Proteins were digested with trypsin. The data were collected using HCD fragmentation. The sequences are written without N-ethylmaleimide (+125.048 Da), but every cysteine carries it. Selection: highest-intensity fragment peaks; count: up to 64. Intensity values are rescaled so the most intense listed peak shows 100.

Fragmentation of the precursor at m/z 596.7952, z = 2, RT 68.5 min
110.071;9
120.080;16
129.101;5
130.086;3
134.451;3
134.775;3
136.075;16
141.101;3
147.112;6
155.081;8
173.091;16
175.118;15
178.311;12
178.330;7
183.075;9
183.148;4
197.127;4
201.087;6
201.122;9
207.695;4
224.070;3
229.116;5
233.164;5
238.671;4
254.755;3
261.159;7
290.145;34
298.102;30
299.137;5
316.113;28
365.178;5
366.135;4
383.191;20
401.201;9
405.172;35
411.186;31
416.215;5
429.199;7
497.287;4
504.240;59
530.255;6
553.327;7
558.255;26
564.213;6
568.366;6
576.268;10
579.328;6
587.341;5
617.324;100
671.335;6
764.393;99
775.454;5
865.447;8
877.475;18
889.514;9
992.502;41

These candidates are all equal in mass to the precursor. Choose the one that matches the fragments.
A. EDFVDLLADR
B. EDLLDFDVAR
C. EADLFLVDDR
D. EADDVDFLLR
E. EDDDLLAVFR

C (EADLFLVDDR).

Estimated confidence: 0.99
Labelled peaks: [(175.12, "y1"), (290.15, "y2"), (405.17, "y3"), (504.24, "y4"), (617.32, "y5"), (764.39, "y6"), (877.48, "y7"), (992.50, "y8"), (201.09, "b2"), (316.11, "b3"), (429.20, "b4"), (576.27, "b5"), (183.08, "b2-H2O"), (298.10, "b3-H2O"), (411.19, "b4-H2O"), (558.26, "b5-H2O"), (671.34, "b6-H2O"), (173.09, "a2"), (401.20, "a4"), (201.12, "DL-CO internal"), (229.12, "DL internal"), (233.16, "LF-CO internal"), (261.16, "LF internal"), (120.08, "imm F")]